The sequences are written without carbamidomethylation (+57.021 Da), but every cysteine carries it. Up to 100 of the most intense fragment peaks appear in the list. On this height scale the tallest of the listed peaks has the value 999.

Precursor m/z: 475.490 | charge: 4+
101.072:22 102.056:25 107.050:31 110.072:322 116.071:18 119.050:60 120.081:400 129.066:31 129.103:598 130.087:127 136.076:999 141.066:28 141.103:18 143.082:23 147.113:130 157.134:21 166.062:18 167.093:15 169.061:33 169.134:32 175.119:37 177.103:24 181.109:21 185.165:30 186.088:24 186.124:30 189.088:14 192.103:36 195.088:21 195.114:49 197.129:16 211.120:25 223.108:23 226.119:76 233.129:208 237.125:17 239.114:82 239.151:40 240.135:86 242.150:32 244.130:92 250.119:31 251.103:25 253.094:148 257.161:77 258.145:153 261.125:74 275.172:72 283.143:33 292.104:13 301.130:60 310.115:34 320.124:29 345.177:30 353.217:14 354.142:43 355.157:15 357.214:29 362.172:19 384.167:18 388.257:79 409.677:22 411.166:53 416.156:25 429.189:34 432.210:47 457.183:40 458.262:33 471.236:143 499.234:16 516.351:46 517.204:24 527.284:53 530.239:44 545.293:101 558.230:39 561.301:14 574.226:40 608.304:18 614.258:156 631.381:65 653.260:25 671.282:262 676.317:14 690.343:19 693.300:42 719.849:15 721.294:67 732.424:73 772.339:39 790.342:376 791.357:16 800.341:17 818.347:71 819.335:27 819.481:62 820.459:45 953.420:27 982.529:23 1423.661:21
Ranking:
#1 VPYTHDGFYSTDKIQK	almost certain
Formula: C87H127N21O27; Monoisotopic mass: 1897.9210 Da; Intensity explained: 59%; Cleavages seen: 9 of 15; Precursor neutral mass: 1897.931 Da; Residues whose order the peaks leave open: V1-P2, Y3-T4, H5-F8, Y9-S10
Fragment annotation: Imm-Q (101.072), Imm-H (110.072), Imm-F (120.081), y1-H2O (129.103), y1-NH3 (130.087), Imm-Y (136.076), y1 (147.113), a2 (169.134), b2 (197.129), y2-H2O (257.161), y2-NH3 (258.145), y2 (275.172), internal HDG (310.115), internal DGF (320.124), internal TDK (345.177), internal THD (354.142), internal DKI (357.214), internal PYT (362.172), y3 (388.257), internal THDG (411.166), internal STDK (432.210), internal HDGF (457.183), internal TDKI (458.262), parent-NH3(4+) (471.236), internal PYTH (499.234), y4 (516.351), internal YTHD (517.204), internal PYTHD (614.258), y5 (631.381), internal PYTHDG (671.282), y12(2+) (719.849), y6 (732.424), y8 (982.529)

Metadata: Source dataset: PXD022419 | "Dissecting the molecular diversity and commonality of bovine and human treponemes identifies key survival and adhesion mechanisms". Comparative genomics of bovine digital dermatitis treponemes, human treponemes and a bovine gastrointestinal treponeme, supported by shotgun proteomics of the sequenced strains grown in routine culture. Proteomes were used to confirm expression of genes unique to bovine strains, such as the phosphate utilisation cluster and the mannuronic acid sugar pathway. Sample details: material: cell pellet. Proteolysis was carried out with trypsin. Acquired on Q Exactive.